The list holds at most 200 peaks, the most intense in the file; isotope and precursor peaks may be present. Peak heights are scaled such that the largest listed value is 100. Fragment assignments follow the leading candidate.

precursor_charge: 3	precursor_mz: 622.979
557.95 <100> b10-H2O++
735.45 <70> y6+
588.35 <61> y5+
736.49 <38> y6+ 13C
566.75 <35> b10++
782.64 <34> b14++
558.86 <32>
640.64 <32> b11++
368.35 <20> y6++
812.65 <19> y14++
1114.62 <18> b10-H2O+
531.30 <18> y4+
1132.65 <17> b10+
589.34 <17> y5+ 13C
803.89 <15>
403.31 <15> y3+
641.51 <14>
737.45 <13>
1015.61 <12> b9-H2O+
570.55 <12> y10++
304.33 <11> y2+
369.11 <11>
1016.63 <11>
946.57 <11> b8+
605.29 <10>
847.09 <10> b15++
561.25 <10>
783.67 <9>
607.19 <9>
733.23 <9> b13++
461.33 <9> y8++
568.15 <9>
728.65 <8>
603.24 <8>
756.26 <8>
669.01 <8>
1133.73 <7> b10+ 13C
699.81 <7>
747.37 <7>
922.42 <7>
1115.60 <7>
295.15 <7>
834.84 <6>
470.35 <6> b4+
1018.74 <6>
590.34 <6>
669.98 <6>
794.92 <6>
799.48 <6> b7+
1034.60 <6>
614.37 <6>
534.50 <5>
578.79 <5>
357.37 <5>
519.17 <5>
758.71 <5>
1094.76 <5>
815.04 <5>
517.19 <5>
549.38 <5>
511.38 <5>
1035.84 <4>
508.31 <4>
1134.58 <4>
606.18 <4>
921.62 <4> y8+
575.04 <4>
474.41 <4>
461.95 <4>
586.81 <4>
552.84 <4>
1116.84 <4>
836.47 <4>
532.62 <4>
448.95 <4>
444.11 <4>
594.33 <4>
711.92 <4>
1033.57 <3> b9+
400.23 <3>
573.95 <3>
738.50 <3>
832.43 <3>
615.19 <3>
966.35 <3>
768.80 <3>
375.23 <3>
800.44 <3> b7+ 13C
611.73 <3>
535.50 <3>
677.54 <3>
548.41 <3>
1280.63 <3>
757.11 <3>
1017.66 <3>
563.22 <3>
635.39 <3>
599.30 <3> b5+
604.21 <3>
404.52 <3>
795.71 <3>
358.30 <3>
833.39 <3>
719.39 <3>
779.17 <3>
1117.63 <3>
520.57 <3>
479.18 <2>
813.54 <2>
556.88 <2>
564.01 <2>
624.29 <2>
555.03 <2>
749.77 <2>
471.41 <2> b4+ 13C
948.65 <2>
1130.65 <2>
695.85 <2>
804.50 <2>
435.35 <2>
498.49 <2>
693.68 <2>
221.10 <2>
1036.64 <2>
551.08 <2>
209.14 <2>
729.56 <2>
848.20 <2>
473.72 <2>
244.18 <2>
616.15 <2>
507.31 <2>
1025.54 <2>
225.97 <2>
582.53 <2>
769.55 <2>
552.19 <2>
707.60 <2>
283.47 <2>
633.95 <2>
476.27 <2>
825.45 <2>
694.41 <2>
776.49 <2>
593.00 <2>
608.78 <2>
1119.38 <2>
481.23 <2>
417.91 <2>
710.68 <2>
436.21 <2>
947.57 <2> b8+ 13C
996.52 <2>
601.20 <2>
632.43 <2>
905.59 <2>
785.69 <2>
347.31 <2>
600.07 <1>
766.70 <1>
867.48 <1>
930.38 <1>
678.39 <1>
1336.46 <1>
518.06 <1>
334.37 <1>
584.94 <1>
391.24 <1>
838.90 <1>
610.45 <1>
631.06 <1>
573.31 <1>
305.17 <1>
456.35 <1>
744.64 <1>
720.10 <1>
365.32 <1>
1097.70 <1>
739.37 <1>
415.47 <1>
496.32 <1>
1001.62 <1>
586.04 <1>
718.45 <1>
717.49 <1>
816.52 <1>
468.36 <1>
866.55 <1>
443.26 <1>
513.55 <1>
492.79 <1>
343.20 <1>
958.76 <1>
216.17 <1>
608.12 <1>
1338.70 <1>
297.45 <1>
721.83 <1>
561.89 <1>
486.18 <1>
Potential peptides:
1. NELLEEAFSVFGQVER [99%]
Modified residues: none
Elemental formula: C83H127N21O28
Monoisotopic mass: 1865.9159 Da
From protein: Non-POU domain-containing octamer-binding protein (NONO, Q15233)
Protein positions: 161-176
Protein's organism: Homo sapiens
Specificity: one end was not made by the enzyme
Order not fixed by the main ion series: N1-E2

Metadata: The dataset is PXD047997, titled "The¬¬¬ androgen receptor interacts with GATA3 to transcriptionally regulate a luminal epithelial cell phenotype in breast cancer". The sample originates from Homo sapiens. The peptides result from digestion with trypsin. Spectra from LTQ Orbitrap Velos, fragmentation method CID. Fragment m/z values are accurate only to about 0.5.